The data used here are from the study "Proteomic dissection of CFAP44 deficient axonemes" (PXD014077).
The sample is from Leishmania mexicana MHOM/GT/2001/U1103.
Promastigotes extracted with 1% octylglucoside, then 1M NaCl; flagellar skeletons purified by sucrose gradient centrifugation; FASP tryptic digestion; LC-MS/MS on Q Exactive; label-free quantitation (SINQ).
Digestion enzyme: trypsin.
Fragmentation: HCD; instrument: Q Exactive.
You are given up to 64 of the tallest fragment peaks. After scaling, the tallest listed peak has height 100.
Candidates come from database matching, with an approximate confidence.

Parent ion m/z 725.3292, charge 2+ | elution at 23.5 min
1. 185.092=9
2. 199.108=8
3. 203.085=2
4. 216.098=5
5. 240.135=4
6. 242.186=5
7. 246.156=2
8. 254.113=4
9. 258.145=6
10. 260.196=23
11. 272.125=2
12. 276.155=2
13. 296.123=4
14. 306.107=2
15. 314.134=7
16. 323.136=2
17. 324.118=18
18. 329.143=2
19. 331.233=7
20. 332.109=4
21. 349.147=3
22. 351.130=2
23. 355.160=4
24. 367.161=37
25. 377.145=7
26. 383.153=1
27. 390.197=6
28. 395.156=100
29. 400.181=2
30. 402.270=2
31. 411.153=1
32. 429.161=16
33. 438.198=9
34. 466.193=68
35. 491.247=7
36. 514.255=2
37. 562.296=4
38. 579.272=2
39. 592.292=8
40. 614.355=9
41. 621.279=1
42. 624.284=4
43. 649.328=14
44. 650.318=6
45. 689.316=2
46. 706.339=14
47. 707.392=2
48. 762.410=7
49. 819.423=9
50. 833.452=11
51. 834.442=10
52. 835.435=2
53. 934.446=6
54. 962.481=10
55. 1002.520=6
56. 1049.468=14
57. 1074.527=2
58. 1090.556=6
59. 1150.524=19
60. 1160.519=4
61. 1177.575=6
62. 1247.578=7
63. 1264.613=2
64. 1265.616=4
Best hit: MAPTDDINTTNEK
ID confidence: 99%
Modifications: none
Error: -1.0 ppm
Bonds covered: 10 of 12
Stretches of unproven order: M1-A2, E12-K13
Ions assigned:
1. 185.092=9 "n/a"
2. 199.108=8 "n/a"
3. 203.085=2 "b2"
4. 216.098=5 "n/a"
5. 240.135=4 "n/a"
6. 242.186=5 "n/a"
7. 246.156=2 "n/a"
8. 254.113=4 "n/a"
9. 258.145=6 "y2-H2O"
10. 260.196=23 "n/a"
11. 272.125=2 "n/a"
12. 276.155=2 "y2"
13. 296.123=4 "n/a"
14. 306.107=2 "n/a"
15. 314.134=7 "n/a"
16. 323.136=2 "n/a"
17. 324.118=18 "n/a"
18. 329.143=2 "n/a"
19. 331.233=7 "n/a"
20. 332.109=4 "n/a"
21. 349.147=3 "n/a"
22. 351.130=2 "n/a"
23. 355.160=4 "n/a"
24. 367.161=37 "n/a"
25. 377.145=7 "n/a"
26. 383.153=1 "n/a"
27. 390.197=6 "y3"
28. 395.156=100 "n/a"
29. 400.181=2 "n/a"
30. 402.270=2 "n/a"
31. 411.153=1 "n/a"
32. 429.161=16 "n/a"
33. 438.198=9 "n/a"
34. 466.193=68 "n/a"
35. 491.247=7 "y4"
36. 514.255=2 "n/a"
37. 562.296=4 "n/a"
38. 579.272=2 "n/a"
39. 592.292=8 "y5"
40. 614.355=9 "n/a"
41. 621.279=1 "n/a"
42. 624.284=4 "y11^2"
43. 649.328=14 "n/a"
44. 650.318=6 "n/a"
45. 689.316=2 "y6-NH3"
46. 706.339=14 "y6"
47. 707.392=2 "n/a"
48. 762.410=7 "n/a"
49. 819.423=9 "y7"
50. 833.452=11 "n/a"
51. 834.442=10 "n/a"
52. 835.435=2 "n/a"
53. 934.446=6 "y8"
54. 962.481=10 "n/a"
55. 1002.520=6 "n/a"
56. 1049.468=14 "y9"
57. 1074.527=2 "n/a"
58. 1090.556=6 "n/a"
59. 1150.524=19 "y10"
60. 1160.519=4 "n/a"
61. 1177.575=6 "n/a"
62. 1247.578=7 "y11"
63. 1264.613=2 "n/a"
64. 1265.616=4 "n/a"